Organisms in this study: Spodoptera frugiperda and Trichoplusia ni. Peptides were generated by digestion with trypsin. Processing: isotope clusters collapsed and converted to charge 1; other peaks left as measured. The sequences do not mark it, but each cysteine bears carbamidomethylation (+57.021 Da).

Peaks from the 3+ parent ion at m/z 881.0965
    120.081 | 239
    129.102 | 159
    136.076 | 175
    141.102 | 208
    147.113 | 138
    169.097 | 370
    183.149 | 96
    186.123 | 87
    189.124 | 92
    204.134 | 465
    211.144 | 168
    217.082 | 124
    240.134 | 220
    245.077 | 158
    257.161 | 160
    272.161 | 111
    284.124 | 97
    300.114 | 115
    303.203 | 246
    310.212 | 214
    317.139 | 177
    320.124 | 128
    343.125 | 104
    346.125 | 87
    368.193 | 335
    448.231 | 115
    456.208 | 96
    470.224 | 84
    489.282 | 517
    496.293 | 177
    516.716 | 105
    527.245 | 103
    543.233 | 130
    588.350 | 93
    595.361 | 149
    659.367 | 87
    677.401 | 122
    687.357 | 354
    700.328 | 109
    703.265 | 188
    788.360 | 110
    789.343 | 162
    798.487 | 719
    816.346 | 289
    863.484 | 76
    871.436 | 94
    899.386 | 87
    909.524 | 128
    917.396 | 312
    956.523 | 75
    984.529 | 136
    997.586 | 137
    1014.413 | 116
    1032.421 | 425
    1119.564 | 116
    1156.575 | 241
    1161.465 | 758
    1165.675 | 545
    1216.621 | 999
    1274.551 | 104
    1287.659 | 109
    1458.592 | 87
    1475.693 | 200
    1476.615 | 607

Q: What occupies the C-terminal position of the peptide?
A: Lysine, K.

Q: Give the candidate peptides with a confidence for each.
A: {"CRPECLTDELSDPAAQPLVWVGK": "99%"}

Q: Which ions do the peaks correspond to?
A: y1-H2O 129.10, int PA-CO 141.10, y1 147.11, int PA 169.10, int PL-CO 183.15, y2-H2O 186.12, y2 204.13, int PL 211.14, int TD 217.08, int PAA 240.13, int DE 245.08, int DPA 284.12, b2-NH3 300.11, y3 303.20, int PLV 310.21, b2 317.14, int TDE 346.13, int PAAQ 368.19, y4 489.28, int PLVW 496.29, b8++ 516.72, b4 543.23, y5 588.35, int PLVWV 595.36, b5 703.27, a6 788.36, y7 798.49, b6 816.35, b7-H2O 899.39, y8-NH3 909.52, b7 917.40, y9 997.59, b8-H2O 1014.41, b8 1032.42, b9 1161.47, y11 1165.68, b10 1274.55, b12-H2O 1458.59, b12 1476.62